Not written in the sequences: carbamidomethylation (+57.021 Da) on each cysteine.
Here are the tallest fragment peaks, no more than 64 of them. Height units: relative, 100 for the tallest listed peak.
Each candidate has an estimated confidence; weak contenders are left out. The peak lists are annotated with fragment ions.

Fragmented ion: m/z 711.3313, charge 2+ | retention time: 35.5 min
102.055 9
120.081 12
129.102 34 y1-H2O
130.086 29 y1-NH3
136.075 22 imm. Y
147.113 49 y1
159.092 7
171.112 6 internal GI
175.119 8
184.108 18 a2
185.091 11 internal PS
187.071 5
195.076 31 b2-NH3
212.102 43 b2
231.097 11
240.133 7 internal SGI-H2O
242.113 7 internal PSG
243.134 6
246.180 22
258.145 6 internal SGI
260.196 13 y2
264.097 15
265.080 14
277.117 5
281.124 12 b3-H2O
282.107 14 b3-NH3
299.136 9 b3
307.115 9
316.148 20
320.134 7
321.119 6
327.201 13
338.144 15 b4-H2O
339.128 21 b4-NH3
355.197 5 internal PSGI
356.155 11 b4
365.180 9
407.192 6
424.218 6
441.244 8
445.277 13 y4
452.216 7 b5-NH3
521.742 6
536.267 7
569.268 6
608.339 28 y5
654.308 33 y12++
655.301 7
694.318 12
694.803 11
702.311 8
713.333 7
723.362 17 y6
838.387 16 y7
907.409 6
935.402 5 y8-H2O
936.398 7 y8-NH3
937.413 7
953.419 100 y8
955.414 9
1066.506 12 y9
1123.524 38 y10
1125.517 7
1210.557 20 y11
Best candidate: NPSGIN[+0.9840]DDYGQLK (0.99)
Chemical formula: C60H92N16O24
Calculated mass: 1420.6470 Da
Mass error: +0.7 ppm
Cleavages seen: 11 of 12
Protein: Nibrin (NBN, O60934)
Residues: 671-683
Protein's organism: Homo sapiens
Neutral mass: 1420.648 Da

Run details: organism=Homo sapiens. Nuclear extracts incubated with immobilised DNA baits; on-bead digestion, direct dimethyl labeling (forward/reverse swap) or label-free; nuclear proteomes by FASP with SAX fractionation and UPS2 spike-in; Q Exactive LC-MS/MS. Digestion enzyme: trypsin. Tandem mass spectra were obtained by HCD.